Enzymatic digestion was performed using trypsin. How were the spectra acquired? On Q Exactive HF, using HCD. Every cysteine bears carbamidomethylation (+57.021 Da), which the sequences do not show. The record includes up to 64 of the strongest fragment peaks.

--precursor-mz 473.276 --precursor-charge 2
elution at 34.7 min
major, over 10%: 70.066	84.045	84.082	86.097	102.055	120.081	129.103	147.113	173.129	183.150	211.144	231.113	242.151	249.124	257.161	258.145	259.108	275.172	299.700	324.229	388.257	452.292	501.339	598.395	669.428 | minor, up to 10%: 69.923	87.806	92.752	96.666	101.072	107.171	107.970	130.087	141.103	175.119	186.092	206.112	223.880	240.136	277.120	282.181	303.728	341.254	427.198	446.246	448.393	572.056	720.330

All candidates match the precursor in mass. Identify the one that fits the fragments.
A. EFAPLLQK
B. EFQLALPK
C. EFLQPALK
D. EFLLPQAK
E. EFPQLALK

A: EFAPLLQK. b and y ions matched to peaks: 8 for A, 3 for B, 3 for C, 3 for D and 3 for E.

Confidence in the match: 99%
Annotation: 70.066 is imm. P, 84.045 is imm. E-H2O, 84.082 is imm. K-NH3, 86.097 is imm. L/I, 101.072 is imm. Q, 102.055 is a1, 120.081 is imm. F, 129.103 is y1-H2O, 130.087 is y1-NH3, 147.113 is y1, 183.150 is int. PL-CO, 211.144 is int. PL, 242.151 is int. LQ, 249.124 is a2, 257.161 is y2-H2O, 258.145 is y2-NH3, 259.108 is b2-H2O, 275.172 is y2, 277.120 is b2, 282.181 is int. APL, 299.700 is y5^2, 324.229 is int. PLL, 388.257 is y3, 427.198 is b4-H2O, 501.339 is y4, 598.395 is y5, 669.428 is y6